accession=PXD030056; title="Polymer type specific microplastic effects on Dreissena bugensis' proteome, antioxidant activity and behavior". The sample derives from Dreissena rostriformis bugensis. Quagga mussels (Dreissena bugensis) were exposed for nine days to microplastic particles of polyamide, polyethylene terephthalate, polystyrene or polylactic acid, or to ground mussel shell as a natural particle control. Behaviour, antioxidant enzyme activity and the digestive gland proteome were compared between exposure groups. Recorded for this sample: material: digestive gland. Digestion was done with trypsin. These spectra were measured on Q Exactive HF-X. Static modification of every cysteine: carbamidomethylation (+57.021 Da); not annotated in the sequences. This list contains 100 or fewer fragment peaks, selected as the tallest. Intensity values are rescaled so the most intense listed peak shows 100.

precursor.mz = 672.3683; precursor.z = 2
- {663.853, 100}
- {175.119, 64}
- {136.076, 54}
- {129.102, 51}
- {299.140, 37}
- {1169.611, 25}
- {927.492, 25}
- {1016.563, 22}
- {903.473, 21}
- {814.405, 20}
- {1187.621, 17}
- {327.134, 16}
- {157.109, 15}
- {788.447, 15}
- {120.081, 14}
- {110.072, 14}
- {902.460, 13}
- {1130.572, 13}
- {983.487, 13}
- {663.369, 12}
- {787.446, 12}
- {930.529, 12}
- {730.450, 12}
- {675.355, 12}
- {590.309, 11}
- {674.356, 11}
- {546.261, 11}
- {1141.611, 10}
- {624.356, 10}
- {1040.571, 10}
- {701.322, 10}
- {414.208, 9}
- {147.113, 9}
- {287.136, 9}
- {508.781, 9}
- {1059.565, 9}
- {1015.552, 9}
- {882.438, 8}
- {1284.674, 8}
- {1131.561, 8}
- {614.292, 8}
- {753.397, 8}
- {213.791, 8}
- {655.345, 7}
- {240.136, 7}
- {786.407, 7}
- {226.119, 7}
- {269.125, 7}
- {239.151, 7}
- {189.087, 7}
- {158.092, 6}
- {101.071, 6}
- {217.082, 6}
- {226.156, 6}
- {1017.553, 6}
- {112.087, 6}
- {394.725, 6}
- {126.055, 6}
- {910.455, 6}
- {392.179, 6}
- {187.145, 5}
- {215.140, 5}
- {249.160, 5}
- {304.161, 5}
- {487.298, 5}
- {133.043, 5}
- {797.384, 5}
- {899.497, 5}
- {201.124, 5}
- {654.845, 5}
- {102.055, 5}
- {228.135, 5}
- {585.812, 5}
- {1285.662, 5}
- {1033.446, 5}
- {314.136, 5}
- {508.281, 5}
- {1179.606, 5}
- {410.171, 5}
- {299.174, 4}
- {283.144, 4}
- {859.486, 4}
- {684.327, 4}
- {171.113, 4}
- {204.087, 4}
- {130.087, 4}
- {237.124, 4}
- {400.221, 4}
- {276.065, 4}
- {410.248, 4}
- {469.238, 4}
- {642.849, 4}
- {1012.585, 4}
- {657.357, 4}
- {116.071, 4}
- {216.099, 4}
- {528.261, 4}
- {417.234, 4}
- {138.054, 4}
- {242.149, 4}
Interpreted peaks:
* 175.119 = y1
* 304.161 = y2
* 730.450 = y6
* 859.486 = y7
* 930.529 = y8
* 1059.565 = y9
* 1187.621 = y10
* 414.208 = b3
* 614.292 = b5
* 701.322 = b6
* 814.405 = b7
* 927.492 = b8
* 1040.571 = b9
* 1169.611 = b10
* 157.109 = y1-18
* 158.092 = y1-17
* 287.136 = y2-17
* 400.221 = y3-17
* 585.812 = y10-17^2+
* 299.140 = b5-17^2+
* 797.384 = b7-17
* 910.455 = b8-17
* 786.407 = a7
* 899.497 = a8
* 663.369 = precursor-18^2+
* 663.853 = precursor-17^2+
* 101.071 = immonium Q
* 102.055 = immonium E
* 112.087 = immonium R-17
Ranking:
  RQEAESILLER (prob. 0.99)
Mass error: +1.2 ppm
Cleavages seen: 10 of 10
Source protein: Growth factor receptor-bound protein 2 (DPMN_030915, A0A9D4RHJ1)
Protein positions: 67-77
Residues the ladder does not order: none
Further peaks fit a co-eluting peptide: YYLDLKENQR (2+, m/z 671.34): b2 327.134, y4 546.261, y5 674.356, y6 787.446, y8 1015.552